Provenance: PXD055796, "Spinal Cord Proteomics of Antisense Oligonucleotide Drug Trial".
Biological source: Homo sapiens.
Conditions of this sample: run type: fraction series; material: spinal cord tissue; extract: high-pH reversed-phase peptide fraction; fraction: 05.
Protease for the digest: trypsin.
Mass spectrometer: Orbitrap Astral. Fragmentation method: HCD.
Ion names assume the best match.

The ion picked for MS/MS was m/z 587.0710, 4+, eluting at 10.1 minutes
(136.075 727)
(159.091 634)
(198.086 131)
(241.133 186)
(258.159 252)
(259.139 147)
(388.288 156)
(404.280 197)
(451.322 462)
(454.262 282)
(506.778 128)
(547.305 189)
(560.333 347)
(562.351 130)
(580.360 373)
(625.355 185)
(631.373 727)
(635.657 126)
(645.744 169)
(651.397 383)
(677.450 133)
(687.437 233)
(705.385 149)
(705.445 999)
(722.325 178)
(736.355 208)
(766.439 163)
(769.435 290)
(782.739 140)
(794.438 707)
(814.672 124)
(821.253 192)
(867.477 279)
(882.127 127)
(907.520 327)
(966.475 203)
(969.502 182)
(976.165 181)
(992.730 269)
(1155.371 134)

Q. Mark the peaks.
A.
  136.075 imm. Y
  159.091 imm. W
  451.322 y1+
  560.333 b3+
  562.351 y2-H2O+
  580.360 y2+
  631.373 b4+
  651.397 y3+
  766.439 a5+
  794.438 b5+
  867.477 y5+
  907.520 b6+

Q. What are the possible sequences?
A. (tmtpro)-PSAAYLWVGTGASEAEK(tmtpro)
Estimated confidence: 0.99

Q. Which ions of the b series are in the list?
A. b3, b4, b5 and b6.

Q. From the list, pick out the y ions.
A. y1, y2, y3 and y5.

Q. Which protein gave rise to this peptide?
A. Gelsolin (GSN, P06396), residues 599 to 615.

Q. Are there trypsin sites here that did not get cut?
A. None.